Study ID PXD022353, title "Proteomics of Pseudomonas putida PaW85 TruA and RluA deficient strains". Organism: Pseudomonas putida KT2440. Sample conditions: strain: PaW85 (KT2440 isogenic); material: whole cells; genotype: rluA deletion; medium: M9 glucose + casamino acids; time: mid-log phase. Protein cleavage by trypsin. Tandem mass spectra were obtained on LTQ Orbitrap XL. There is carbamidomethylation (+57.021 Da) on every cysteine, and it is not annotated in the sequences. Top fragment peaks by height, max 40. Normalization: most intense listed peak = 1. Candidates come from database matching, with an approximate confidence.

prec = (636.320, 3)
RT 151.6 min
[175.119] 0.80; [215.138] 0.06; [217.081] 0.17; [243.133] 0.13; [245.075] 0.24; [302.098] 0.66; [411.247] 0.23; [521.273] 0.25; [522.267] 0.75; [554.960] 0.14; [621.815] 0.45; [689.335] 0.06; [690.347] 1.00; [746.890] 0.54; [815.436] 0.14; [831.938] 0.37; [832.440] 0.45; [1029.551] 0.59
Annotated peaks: {"y1 +R": 175.119, "y3 +VH": 411.247, "y10^2": 621.815, "y11^2 +H": 690.347, "y12^2 +L": 746.890, "y14^2 +GL": 831.938, "y14^3": 554.960, "b2 +DE": 245.075, "b3 +G": 302.098, "a2": 217.081, "y14^2+i": 832.440}
Peptide: DEGLLHAFRNDLDVHR
Match probability: 90%
PTMs: none
Matched intensity: 72%
From protein: DNA polymerase I (polA, Q88RK6)
Protein positions: 707-722
Stretches of unproven order: D1-E2, A7-D13, V14-H15